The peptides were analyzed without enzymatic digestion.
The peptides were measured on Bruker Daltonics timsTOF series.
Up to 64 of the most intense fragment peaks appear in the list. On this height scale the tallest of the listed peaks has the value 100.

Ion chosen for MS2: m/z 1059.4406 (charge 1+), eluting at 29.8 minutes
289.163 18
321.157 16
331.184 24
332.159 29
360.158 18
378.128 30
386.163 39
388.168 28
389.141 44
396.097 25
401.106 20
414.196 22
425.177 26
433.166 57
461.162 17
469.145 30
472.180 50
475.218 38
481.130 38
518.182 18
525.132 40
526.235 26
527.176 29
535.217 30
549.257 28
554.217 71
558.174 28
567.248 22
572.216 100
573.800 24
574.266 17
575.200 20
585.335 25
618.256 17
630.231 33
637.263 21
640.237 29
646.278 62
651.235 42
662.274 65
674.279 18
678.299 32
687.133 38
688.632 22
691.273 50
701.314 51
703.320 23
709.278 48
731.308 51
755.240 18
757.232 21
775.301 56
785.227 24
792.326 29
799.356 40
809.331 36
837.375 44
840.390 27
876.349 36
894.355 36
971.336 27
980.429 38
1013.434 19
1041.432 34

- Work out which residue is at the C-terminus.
  Phenylalanine, symbol F.

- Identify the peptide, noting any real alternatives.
  MEVQEGYGF, probability 0.99

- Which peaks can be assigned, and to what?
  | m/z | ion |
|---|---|
| 332.16 | a3 |
| 360.16 | b3 |
| 386.16 | y3 |
| 414.20 | int(VQEG) |
| 425.18 | y4-H2O |
| 554.22 | y5-H2O |
| 572.22 | y5 |
| 646.28 | a6 |
| 674.28 | b6 |
| 799.36 | y7 |
| 876.35 | b8-H2O |
| 894.36 | b8 |
| 1041.43 | precursor-H2O |

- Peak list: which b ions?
  b3, b6 and b8.

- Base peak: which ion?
  The identity of the m/z 572.216 peak is y5: the last 5 residues (EGYGF), charge 1+.

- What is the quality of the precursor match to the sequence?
  Calc. m/z 1059.4452, error -4.3 ppm.